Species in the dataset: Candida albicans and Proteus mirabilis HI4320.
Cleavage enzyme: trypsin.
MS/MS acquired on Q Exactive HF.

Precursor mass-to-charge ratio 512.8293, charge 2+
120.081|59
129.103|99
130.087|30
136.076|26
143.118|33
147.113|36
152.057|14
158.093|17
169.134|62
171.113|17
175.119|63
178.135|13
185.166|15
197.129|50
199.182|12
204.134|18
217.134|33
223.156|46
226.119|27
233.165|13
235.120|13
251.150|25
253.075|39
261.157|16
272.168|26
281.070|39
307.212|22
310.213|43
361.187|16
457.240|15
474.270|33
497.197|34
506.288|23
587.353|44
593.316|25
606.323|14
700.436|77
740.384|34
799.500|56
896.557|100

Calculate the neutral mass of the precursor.
1023.644 Da [(m/z − 1.00728) × 2].

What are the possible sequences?
  KPVLIIGER (confidence 99%)

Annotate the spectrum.
ion	m/z
y1-NH3	158.093
y1	175.119
b3-H2O	307.212
PVL internal	310.213
y3	361.187
y4-NH3	457.240
y4	474.270
y5	587.353
y6	700.436
y7	799.500
y8	896.557

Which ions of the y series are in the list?
y1, y3, y4, y5, y6, y7 and y8.

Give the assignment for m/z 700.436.
The signal at m/z 700.436 is annotated y6: the last 6 residues (LIIGER), charge 1+.

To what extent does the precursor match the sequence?
That is an error of 0.0 ppm, since the calculated m/z is 512.8293.